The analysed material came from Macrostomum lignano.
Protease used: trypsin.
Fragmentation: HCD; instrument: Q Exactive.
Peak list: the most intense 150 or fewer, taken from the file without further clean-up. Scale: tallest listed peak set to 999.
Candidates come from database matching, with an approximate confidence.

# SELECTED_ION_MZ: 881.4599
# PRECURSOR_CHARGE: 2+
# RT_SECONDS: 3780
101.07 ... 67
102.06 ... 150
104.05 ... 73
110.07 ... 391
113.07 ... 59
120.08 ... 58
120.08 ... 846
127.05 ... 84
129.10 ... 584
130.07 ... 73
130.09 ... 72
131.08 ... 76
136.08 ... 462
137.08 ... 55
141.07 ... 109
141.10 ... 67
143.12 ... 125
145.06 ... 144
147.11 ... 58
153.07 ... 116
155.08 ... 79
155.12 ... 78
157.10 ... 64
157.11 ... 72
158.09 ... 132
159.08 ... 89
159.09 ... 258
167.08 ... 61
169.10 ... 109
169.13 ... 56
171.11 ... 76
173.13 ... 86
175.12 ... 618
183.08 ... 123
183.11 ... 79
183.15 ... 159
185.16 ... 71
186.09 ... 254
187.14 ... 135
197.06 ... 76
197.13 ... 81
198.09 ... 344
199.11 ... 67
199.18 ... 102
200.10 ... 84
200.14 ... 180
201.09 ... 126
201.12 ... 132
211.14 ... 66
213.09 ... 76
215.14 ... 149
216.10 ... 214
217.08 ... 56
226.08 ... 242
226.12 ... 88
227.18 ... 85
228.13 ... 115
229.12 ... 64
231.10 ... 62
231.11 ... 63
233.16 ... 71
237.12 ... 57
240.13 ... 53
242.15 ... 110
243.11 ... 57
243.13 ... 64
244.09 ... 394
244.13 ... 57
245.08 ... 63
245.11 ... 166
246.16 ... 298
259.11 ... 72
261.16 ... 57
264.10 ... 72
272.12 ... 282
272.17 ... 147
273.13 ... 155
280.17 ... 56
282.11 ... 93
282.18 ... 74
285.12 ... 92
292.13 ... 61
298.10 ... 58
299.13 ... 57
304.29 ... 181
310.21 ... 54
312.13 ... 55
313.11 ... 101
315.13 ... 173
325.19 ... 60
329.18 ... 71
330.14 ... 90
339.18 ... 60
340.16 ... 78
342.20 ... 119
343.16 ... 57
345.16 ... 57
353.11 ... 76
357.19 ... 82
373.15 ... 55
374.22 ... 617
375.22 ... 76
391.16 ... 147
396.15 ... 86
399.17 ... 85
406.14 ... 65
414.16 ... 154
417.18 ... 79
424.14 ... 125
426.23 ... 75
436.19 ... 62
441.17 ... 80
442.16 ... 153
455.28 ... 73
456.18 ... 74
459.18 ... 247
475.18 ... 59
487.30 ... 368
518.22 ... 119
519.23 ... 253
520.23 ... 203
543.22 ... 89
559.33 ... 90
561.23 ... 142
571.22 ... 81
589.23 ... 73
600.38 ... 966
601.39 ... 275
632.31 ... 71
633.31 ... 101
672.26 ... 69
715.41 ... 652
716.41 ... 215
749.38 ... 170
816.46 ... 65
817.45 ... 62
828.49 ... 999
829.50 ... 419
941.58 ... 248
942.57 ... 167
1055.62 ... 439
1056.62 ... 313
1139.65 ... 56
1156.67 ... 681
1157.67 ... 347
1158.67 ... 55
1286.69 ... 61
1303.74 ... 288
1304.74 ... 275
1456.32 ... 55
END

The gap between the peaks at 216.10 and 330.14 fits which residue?
A gap of 114.04 fits asparagine (N), residue mass 114.04.

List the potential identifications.
GSANEFTNILDLIQAR (0.99)

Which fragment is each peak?
101.07 is immonium Q, 102.06 is immonium E, 120.08 is immonium F, 127.05 is b2-H2O, 131.08 is int. SA-CO, 141.07 is int. SA-H2O, 145.06 is b2, 157.11 is y1-H2O, 158.09 is y1-NH3, 159.08 is int. SA, 175.12 is y1, 186.09 is int. AN, 198.09 is b3-H2O, 199.18 is int. IL-CO, 200.10 is int. QA, 200.14 is int. NI-CO, 201.12 is int. LD-CO, 216.10 is b3, 226.08 is int. NE-H2O, 227.18 is int. IL, 228.13 is int. NI, 229.12 is int. LD, 242.15 is int. IQ, 244.09 is int. NE, 246.16 is y2, 312.13 is b4-H2O, 313.11 is b4-NH3, 315.13 is int. ANE, 329.18 is int. TNI, 330.14 is b4, 342.20 is int. ILD, 357.19 is y3-NH3, 373.15 is int. NEF-H2O, 374.22 is y3, 375.22 is y3 13C, 391.16 is int. NEF, 441.17 is b5-H2O, 442.16 is b5-NH3, 455.28 is int. ILDL, 459.18 is b5, 487.30 is y4, 589.23 is b6-NH3, 600.38 is y5, 601.39 is y5 13C, 715.41 is y6, 716.41 is y6 13C, 828.49 is y7, 829.50 is y7 13C, 941.58 is y8, 1055.62 is y9, 1056.62 is y9 13C, 1139.65 is y10-NH3, 1156.67 is y10, 1157.67 is y10 13C, 1303.74 is y11, 1304.74 is y11 13C